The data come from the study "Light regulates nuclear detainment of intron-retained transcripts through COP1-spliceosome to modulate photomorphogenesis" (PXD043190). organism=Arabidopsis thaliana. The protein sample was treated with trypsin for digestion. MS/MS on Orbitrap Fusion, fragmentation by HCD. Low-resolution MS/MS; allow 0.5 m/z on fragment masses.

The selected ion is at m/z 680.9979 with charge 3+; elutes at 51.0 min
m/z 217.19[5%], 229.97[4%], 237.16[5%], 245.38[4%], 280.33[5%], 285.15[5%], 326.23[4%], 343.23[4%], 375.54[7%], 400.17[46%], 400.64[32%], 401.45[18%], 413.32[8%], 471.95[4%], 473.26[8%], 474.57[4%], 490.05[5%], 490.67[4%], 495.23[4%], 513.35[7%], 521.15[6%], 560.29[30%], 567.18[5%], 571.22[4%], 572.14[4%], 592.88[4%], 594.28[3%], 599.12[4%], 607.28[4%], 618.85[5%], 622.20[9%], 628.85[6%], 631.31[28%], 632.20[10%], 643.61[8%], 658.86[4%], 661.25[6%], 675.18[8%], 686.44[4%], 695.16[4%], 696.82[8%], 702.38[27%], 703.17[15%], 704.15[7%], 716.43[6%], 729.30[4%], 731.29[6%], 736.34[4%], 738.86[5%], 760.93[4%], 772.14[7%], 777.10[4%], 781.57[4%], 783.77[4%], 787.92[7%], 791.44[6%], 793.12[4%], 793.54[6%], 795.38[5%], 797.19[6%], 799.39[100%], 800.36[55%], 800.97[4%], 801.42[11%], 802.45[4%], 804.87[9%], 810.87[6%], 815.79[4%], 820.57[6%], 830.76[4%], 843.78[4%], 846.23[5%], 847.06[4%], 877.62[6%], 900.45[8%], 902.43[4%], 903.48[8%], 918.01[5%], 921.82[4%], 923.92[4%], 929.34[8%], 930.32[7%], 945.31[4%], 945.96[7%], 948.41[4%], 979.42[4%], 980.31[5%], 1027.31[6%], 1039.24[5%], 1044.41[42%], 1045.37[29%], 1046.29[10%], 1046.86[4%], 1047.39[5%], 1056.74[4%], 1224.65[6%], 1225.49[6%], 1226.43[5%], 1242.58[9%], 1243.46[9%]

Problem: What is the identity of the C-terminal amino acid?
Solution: Arginine [R].

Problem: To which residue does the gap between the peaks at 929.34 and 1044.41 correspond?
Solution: The match is aspartate (D): gap 115.07, residue mass 115.03.

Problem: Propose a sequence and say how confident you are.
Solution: VVGFHMEEDPTPAAANLSR [very strong]

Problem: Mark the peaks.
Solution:
ion	m/z
y5	560.29
y6	631.31
y7	702.38
y8	799.39
y8(2+)	400.17
y9	900.45
b7(2+)	400.64
b8	929.34
b9	1044.41
b10(2+)	571.22
b11	1242.58
b11(2+)	622.20
precursor-H2O(3+)	675.18
y6 iso1	632.20
b9 iso1	1045.37

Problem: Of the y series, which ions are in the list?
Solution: y5, y6, y7, y8 and y9.

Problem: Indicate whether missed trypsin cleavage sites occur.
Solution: It has none.

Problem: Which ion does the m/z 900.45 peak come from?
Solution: m/z 900.45 is identified as y9, representing the last 9 residues (TPAAANLSR), charge 1+.

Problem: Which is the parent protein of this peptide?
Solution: Cullin-4 (CUL4, Q8LGH4), residues 46 to 64 (shared; other genes: 1).